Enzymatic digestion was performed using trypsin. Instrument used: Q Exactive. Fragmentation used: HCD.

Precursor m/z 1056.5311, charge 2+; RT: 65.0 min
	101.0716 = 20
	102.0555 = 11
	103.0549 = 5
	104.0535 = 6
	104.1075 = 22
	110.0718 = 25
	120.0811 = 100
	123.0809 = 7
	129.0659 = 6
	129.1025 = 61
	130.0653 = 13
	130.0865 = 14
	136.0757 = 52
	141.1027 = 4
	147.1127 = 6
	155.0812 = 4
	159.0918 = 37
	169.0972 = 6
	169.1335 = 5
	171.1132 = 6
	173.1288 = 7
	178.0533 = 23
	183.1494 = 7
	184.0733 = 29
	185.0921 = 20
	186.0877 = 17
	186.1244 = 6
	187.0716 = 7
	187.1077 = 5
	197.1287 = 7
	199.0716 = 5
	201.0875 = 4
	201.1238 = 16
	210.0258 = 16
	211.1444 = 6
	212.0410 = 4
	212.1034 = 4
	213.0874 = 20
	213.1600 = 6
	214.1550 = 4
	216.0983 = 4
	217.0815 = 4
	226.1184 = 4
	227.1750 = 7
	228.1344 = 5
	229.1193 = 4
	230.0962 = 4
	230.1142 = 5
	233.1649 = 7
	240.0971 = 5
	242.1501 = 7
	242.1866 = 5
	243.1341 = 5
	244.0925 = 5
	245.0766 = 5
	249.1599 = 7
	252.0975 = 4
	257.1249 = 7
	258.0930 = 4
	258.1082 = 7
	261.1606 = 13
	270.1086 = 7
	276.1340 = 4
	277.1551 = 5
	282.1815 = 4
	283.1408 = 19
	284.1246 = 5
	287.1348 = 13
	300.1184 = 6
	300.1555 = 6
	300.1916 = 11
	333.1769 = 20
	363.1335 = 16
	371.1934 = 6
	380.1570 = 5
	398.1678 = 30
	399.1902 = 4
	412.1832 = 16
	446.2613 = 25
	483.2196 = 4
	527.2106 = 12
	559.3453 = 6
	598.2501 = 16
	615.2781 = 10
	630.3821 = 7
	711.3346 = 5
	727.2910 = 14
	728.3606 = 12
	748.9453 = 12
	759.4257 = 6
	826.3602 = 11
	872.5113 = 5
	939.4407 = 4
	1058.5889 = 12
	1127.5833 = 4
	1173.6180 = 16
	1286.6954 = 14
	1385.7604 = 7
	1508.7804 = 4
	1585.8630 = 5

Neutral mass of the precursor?
2111.048 Da = 2 × (m/z − 1.00728).

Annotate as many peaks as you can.
y1 +K at 147.1127 | y3 +GE at 333.1769 | y4 +I at 446.2613 | y5 +I at 559.3453 | y6 +A at 630.3821 | y7 +E at 759.4257 | y8 +I at 872.5113 | y9 +W at 1058.5889 | y10 +D at 1173.6180 | y11 +L at 1286.6954 | y12 +V at 1385.7604 | y14 +AE at 1585.8630 | b2 +DP at 213.0874 | b3 +G at 270.1086 | b4 +Q at 398.1678 | b5 +E at 527.2106 | b6 +A at 598.2501 | b7 +E at 727.2910 | b8 +V at 826.3602 | b9 +L at 939.4407 | y1-18 at 129.1025 | y1-17 at 130.0865 | b3-18 at 252.0975 | b4-18 at 380.1570 | a2 at 185.0921 | internal PGQ at 283.1408 | internal AEV at 300.1555 | internal PGQE at 412.1832 | internal PGQEA at 483.2196 | Q immonium at 101.0716 | E immonium at 102.0555 | W immonium at 159.0918

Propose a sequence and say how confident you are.
#1 DPGQEAEVLDWIEAIIGEK [99%]

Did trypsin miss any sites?
No missed sites.

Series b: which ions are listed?
b2, b3, b4, b5, b6, b7, b8 and b9.